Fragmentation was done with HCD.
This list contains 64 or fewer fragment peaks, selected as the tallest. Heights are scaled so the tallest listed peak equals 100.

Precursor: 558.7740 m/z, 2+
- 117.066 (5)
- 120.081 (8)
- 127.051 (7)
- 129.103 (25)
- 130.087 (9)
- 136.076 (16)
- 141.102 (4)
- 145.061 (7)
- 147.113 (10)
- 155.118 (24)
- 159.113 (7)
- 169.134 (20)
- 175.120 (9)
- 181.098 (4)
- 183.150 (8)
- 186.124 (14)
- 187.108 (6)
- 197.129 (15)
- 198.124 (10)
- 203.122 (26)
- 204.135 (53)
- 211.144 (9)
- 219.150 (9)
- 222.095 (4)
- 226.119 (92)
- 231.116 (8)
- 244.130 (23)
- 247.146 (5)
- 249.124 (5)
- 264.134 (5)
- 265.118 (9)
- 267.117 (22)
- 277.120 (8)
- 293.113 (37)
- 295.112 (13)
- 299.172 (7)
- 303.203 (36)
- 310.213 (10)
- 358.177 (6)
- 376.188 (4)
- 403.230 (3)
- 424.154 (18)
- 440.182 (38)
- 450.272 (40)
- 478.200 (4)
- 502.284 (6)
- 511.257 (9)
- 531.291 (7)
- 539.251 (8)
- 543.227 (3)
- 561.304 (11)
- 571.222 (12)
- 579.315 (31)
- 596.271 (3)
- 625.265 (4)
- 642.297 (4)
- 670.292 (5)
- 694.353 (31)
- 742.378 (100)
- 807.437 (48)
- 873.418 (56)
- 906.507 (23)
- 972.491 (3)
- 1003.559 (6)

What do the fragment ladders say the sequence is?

Precursor m/z = 558.7740, charge = 2+, neutral mass = 1115.533 Da.

y series, reading in from the C-terminus, initial value water plus a proton (19.018):
y1 147.113: +128.095 = K
y2 204.135: +57.022 = G
y3 303.203: +99.068 = V
y4 450.272: +147.069 = F
y5 579.315: +129.043 = E
y6 742.378: +163.063 = Y
y7 873.418: +131.040 = M
y8 972.491: +99.073 = V
Between the last y ion and the whole peptide (MH+): 144.05 = a gap (could be G + S, in either order)

b series, N-terminal end first, starting from the mass of a proton (1.007):
b2 145.061: +144.054 = a gap (could be G + S, in either order)
b3 244.130: +99.069 = V

Partial sequence: <gap 144.054>VMYEFVGK.

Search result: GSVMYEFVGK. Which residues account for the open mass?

144.054 = GS (calculated 144.053)
Total: 1115.532 Da calculated, 1115.533 Da from the precursor.

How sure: near certain, 99%
Identified fragments:
a2: 117.066
immonium F: 120.081
b2-H2O: 127.051
y1-H2O: 129.103
y1-NH3: 130.087
immonium Y: 136.076
b2: 145.061
y1: 147.113
y2-H2O: 186.124
y2-NH3: 187.108
VM-CO internal: 203.122
y2: 204.135
FV-CO internal: 219.150
b3-H2O: 226.119
VM internal: 231.116
b3: 244.130
FV internal: 247.146
EF-CO internal: 249.124
YE-CO internal: 265.118
MY-CO internal: 267.117
EF internal: 277.120
YE internal: 293.113
MY internal: 295.112
y3: 303.203
EFV-H2O internal: 358.177
EFV internal: 376.188
MYE internal: 424.154
YEF internal: 440.182
y4: 450.272
YEFV internal: 539.251
y5-H2O: 561.304
MYEF internal: 571.222
y5: 579.315
y6: 742.378
y7: 873.418
y8: 972.491